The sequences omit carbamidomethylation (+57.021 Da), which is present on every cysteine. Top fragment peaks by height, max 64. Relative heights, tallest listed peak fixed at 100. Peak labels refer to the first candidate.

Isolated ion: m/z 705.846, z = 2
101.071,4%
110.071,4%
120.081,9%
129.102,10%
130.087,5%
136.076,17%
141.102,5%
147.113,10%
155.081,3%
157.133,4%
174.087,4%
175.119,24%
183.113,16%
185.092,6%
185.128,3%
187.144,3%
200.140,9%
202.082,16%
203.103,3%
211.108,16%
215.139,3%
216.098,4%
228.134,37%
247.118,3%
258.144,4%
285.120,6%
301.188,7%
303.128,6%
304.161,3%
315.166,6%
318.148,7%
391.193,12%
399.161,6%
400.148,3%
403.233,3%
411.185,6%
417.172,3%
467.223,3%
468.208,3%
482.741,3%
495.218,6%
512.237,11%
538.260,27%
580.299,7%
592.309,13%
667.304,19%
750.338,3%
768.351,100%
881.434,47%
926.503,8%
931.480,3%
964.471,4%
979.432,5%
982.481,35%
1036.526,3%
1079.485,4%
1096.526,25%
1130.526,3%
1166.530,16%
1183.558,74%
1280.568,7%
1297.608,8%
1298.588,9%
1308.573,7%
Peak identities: 175.119 y1 +R; 304.161 y2 +E; 391.193 y3 +S; 538.260 y4 +F; 667.304 y5 +E; 768.351 y6 +T; 881.434 y7 +I; 982.481 y8 +T; 1096.526 y9 +N; 1183.558 y10 +S; 1297.608 y11 +N; 228.134 b2 +IN; 315.166 b3 +S; 750.338 y6-H2O; 964.471 y8-H2O; 482.741 y8-H2O²⁺; 1166.530 y10-NH3; 1280.568 y11-NH3; 211.108 b2-NH3; 200.140 a2; 174.087 internal NS-CO; 187.144 internal TI-CO; 202.082 internal NS; 215.139 internal TI; 216.098 internal NT; 285.120 internal SNT-H2O; 303.128 internal SNT; 417.172 internal NSNT; 120.081 imm F
Best hit: INSNTITEFSER
Probability: 99%
Mods: none; Molecular formula: C59H95N17O23; Explained intensity: 72%; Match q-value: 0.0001; Taxon: Danio rerio; Precursor neutral mass: 1409.677 Da; Stretches of unproven order: none

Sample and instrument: Organism of origin: Danio rerio. Recorded for this sample: material: larval heads. Digestion enzyme: trypsin. Measured on Q Exactive. The peak lists were processed by MaxQuant, which moves fragments of known charge to their 1+ m/z.